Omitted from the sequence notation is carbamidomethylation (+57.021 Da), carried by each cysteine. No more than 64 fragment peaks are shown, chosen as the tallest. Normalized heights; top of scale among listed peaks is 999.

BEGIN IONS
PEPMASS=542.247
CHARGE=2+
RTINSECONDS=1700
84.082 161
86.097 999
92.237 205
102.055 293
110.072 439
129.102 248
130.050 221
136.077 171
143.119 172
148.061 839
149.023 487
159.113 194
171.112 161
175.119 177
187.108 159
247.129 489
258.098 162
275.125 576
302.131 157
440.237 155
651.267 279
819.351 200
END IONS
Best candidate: HHFDNVSVE [99%]
Theoretical neutral mass: 1082.4781 Da; Explained intensity: 53%; Backbone bonds with an ion: 4 of 8; Neutral mass: 1082.479 Da
Fragment annotation: 102.06 [immonium E], 110.07 [immonium H], 130.05 [y1-H2O], 148.06 [y1], 159.11 [int(VS-CO)], 187.11 [int(VS)], 247.13 [y2], 275.13 [b2], 651.27 [b5], 819.35 [b7-H2O]

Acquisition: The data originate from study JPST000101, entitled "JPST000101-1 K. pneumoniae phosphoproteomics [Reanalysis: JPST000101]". Species: Klebsiella pneumoniae. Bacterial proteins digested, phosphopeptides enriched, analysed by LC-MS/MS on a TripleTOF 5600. Conditions of this sample: extract: phosphopeptide enrichment. enzyme=trypsin. Spectra were acquired on TripleTOF 5600.